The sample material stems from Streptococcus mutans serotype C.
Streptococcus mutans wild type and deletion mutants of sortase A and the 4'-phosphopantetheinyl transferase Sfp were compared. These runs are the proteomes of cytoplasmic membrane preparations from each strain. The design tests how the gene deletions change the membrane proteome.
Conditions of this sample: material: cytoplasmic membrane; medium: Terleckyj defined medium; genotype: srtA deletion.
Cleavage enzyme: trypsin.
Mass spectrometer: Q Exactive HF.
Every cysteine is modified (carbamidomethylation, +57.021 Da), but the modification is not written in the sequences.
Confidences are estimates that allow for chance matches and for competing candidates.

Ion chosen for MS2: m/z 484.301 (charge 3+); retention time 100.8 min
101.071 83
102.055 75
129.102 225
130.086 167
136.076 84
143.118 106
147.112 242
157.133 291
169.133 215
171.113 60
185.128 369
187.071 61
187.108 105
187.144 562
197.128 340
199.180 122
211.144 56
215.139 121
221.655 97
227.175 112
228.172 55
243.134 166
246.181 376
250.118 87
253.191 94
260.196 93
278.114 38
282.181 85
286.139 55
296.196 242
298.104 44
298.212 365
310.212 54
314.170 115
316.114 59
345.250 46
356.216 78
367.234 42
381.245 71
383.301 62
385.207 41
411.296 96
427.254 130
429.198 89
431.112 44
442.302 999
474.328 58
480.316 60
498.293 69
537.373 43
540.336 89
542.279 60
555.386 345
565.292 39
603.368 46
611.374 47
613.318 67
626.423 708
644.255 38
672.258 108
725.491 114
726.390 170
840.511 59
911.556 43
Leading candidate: LALLEADVALPVVK (99%)
Monoisotopic mass: 1449.8807 Da
Share of listed intensity explained: 77%
Bond coverage: 12 of 13
Protein match: Signal recognition particle protein (ffh, Q54431)
Position in protein: 37-50
Protein's organism: Streptococcus mutans
Residues the ladder does not order: L1-A2
Marked peaks: [(102.055, "imm. E"), (129.102, "y1-H2O+"), (130.086, "y1-NH3+"), (143.118, "internal VA-CO"), (147.112, "y1+"), (157.133, "a2+"), (169.133, "internal PV-CO"), (171.113, "internal VA"), (185.128, "b2+"), (187.071, "internal AD"), (197.128, "internal PV"), (199.180, "internal LL-CO"), (211.144, "internal LP"), (215.139, "internal LE-CO"), (221.655, "y4++"), (227.175, "internal LL"), (228.172, "y2-H2O+"), (243.134, "internal LE"), (246.181, "y2+"), (282.181, "internal ALP"), (286.139, "internal ADV"), (296.196, "internal PVV"), (298.104, "internal EAD-H2O"), (298.212, "b3+"), (310.212, "internal LPV"), (314.170, "internal LEA"), (316.114, "internal EAD"), (345.250, "y3+"), (356.216, "internal LLE"), (383.301, "a4+"), (411.296, "b4+"), (427.254, "internal ALLE"), (429.198, "internal LEAD"), (442.302, "y4+"), (540.336, "b5+"), (555.386, "y5+"), (611.374, "b6+"), (626.423, "y6+"), (725.491, "y7+"), (840.511, "y8+"), (911.556, "y9+")]